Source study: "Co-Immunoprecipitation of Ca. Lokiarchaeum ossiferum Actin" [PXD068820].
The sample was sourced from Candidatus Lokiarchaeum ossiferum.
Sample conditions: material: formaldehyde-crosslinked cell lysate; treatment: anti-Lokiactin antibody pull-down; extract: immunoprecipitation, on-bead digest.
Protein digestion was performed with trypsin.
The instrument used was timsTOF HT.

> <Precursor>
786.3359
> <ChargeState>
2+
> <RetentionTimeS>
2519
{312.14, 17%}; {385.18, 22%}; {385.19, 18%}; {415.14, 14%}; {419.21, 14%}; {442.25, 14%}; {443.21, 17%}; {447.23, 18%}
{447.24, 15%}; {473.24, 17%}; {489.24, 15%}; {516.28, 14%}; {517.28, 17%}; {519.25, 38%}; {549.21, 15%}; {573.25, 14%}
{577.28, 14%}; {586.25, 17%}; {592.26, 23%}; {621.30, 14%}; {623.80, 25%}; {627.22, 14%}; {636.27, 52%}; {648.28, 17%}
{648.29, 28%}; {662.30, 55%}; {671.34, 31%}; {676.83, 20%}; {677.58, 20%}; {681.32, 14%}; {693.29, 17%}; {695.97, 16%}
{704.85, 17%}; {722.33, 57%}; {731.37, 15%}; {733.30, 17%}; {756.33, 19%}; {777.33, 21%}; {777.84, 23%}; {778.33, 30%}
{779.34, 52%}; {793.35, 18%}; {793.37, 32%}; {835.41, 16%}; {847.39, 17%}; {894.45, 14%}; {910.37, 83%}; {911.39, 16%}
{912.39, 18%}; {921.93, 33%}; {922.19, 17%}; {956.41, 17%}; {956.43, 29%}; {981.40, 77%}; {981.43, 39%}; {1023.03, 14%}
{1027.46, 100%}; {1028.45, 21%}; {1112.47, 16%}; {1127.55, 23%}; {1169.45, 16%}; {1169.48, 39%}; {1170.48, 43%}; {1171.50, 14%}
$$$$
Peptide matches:
1. IGMTGMAMMETNER - 0.99
Modified residues: none
Molecular formula: C61H106N18O22S4
Theoretical neutral mass: 1570.6612 Da
Precursor error: -2.5 ppm
Bond coverage: 7 of 13
Residues whose order the peaks leave open: I1-T4, T11-R14
Peaks accounted for:
ion	m/z
b4-H2O+	385.19
y4+	519.25
b6-H2O+	573.25
y5+	648.29
b7+	662.30
precursor-H2O++	777.33
precursor-NH3++	777.84
precursor-NH3++ 13C	778.33
y6+	779.34
b8+	793.35
y7+	910.37
y8+	981.40
y9+	1112.47
y10+	1169.48
y10+ 13C	1170.48
Apparently also in the isolation window: VAFEVAYAGSMSNAR, 2+, precursor 786.87. Ions: y4+ 447.23, y7+ 722.33, y8+ 793.37, y9+ 956.43, y10+ 1027.46